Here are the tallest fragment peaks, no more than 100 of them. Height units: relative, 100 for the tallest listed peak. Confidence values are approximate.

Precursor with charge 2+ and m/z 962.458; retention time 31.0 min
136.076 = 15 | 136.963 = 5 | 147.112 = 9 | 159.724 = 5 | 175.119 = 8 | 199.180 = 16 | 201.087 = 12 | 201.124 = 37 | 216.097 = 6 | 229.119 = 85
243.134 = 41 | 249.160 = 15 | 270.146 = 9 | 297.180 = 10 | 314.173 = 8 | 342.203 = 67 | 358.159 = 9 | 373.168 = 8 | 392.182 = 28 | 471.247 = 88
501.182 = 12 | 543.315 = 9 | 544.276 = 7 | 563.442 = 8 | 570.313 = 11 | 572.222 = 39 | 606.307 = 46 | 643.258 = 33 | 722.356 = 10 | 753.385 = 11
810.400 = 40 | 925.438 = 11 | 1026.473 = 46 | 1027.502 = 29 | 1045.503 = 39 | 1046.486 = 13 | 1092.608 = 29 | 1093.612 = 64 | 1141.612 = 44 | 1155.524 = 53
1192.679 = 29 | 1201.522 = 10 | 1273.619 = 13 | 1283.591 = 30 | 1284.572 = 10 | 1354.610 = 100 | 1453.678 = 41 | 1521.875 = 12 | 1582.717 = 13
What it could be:
- DLLEVAQETDGFSGSDLK: 90%
Modifications: none
Calculated mass: 1922.9109 Da
Bond coverage: 12 of 17
Taxon: Homo sapiens
Assignments: 1354.610 y13 | 471.247 b4 | 229.119 b2 | 342.203 b3 | 1155.524 y11 | 1026.473 y10 | 606.307 y6 | 1453.678 y14 | 243.134 int LE | 810.400 y8 | 201.124 a2 | 1283.591 y12 | 1582.717 y15 | 925.438 y9 | 570.313 b5 | 753.385 y7 | 147.112 y1

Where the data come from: Material from Homo sapiens was analysed. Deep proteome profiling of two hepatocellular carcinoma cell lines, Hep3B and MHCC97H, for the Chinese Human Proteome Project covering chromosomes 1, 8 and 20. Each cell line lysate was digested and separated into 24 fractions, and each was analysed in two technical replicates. The technique used to fragment the peptides was HCD.